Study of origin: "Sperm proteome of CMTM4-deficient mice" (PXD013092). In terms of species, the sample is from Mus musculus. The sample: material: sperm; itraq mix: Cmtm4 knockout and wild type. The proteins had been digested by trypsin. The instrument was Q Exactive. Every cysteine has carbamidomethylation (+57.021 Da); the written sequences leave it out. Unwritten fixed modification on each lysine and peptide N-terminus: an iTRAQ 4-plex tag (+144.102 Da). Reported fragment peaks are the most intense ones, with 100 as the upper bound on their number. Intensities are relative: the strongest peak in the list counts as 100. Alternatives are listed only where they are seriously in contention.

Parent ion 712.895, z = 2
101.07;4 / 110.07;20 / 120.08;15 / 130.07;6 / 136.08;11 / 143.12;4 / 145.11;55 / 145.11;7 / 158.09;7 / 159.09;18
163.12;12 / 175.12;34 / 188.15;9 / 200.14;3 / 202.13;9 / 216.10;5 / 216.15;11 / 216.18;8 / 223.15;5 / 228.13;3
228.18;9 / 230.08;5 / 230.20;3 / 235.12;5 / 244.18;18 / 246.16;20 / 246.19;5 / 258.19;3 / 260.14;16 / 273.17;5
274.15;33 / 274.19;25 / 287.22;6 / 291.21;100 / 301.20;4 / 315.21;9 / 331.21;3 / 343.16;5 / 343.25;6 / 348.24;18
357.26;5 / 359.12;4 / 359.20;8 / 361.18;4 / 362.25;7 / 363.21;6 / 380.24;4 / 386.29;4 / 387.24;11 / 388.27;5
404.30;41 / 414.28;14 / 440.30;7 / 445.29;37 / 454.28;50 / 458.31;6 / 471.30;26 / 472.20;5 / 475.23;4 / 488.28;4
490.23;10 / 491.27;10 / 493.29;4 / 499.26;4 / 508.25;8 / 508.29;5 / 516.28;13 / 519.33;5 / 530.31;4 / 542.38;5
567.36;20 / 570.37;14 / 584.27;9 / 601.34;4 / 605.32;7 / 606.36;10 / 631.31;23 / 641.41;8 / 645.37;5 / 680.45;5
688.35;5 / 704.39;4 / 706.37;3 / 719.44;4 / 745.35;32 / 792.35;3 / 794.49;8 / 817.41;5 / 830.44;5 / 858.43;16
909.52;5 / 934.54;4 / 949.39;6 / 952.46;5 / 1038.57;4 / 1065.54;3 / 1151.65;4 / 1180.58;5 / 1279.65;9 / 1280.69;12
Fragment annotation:
291.21,y1 +K
454.28,y2 +Y
567.36,y3 +L
680.45,y4 +L
794.49,y5 +N
909.52,y6 +D
1038.57,y7 +E
1151.65,y8 +L
274.15,b1 +E
387.24,b2 +L
516.28,b3 +E
631.31,b4 +D
745.35,b5 +N
858.43,b6 +L
274.19,y1-17
246.16,a1
488.28,a3
830.44,a6
704.39,parent-17(2+)
343.16,int(DNL)
359.12,int(EDN)
472.20,int(LEDN)
136.08,imm. Y
145.11,cleaved tag
Best hit: ELEDNLLYK (confident)
Backbone bonds with an ion: 8 of 8
Protein match: Dynein axonemal heavy chain 8 (Dnah8, Q91XQ0)
Protein positions: 3865-3873
Protein's organism: Mus musculus